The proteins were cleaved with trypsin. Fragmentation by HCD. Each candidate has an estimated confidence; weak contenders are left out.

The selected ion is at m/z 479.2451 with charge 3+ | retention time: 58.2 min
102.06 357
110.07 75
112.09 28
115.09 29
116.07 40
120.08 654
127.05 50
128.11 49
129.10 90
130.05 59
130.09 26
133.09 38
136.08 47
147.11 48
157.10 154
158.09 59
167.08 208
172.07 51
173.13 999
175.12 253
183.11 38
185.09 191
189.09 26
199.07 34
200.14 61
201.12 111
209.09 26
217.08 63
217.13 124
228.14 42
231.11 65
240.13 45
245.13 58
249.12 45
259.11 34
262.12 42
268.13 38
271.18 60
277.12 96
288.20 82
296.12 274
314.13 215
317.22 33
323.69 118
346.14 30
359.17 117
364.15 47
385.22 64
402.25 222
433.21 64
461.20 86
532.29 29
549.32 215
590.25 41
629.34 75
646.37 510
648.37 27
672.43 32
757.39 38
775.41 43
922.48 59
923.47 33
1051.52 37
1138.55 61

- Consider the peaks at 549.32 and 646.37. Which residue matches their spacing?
  The interval measures 97.05 and matches proline (P), residue mass 97.05.

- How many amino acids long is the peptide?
  It contains 12 residues.

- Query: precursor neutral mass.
  Neutral mass: 1434.713 Da; formula: (m/z − 1.00728) × 3.

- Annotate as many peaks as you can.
  175.12: y1, 288.20: y2, 402.25: y3, 549.32: y4, 646.37: y5, 323.69: y5^2, 775.41: y6, 922.48: y7, 1051.52: y8, 1138.55: y9, 201.12: b2, 158.09: y1-17, 271.18: y2-17, 385.22: y3-17, 532.29: y4-17, 629.34: y5-17, 757.39: y6-18, 183.11: b2-18, 173.13: a2, 157.10: int. PS-28, 167.08: int. PS-18, 185.09: int. PS, 189.09: int. SE-28, 199.07: int. SE-18, 200.14: int. NL-28, 217.08: int. SE, 217.13: int. PF-28, 228.14: int. NL, 245.13: int. PF, 249.12: int. EF-28, 259.11: int. EF-18, 262.12: int. FN, 277.12: int. EF, 296.12: int. PSE-18, 314.13: int. PSE, 346.14: int. SEF-18, 359.17: int. PFN, 364.15: int. SEF, 461.20: int. PSEF, 590.25: int. PSEFE, 102.06: imm E, 112.09: imm R-17, 120.08: imm F

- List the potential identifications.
  SLPSEFEPFNLR
Assignment confidence: 0.99
Not ruled out: none found

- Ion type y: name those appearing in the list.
  y1, y2, y3, y4, y5, y6, y7, y8 and y9.

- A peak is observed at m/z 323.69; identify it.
  The peak at m/z 323.69 belongs to y5^2, i.e. the last 5 residues (PFNLR), charge 2+.